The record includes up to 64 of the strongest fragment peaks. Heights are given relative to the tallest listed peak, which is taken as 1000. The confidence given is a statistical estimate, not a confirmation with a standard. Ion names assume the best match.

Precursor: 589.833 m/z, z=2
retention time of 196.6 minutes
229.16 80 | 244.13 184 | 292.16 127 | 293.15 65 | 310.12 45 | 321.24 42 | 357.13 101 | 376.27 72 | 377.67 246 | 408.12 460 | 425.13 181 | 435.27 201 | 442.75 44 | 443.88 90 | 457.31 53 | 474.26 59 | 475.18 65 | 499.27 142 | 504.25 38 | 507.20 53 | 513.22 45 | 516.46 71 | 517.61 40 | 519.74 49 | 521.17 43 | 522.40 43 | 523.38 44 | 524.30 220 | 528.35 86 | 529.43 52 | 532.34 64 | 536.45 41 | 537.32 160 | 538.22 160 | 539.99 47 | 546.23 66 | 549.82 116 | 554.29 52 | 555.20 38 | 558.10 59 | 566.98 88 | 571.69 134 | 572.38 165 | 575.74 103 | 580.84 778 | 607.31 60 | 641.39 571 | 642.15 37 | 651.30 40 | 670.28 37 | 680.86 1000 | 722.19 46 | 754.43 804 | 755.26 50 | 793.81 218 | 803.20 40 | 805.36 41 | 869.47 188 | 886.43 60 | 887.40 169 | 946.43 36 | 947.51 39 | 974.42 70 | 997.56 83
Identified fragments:
292.16 y2-H2O
310.12 y2
408.12 y3-NH3
425.13 y3
457.31 b2
521.17 y4-NH3
528.35 b3
538.22 y4
580.84 prec-H2O++
641.39 b4
651.30 y5
754.43 b5
755.26 b5 isotope
869.47 b6
997.56 b7
Best match: [+229.1629]-VQALLDQY
Confidence in the match: 99%
Elemental formula: C51[13C]4H88N11[15N]O16
Theoretical neutral mass: 1177.6546 Da
Share of listed intensity explained: 42%
Bonds covered: 6 of 7
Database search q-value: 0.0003
Organism: Rattus norvegicus
Precursor neutral mass: 1177.651 Da
Termini: one end was not made by the enzyme
Residues the ladder does not order: V1-Q2

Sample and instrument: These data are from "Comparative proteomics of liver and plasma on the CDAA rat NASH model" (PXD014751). Sample species: Rattus norvegicus. Sample conditions: strain: Han Wistar (RjHan:WI); time: 12 weeks on diet; diet: CDAA and CSAA animals mixed in one TMT plex. Protease used: trypsin. Spectra were recorded on Orbitrap Fusion Lumos using CID fragmentation. Fragment m/z values are accurate only to about 0.5.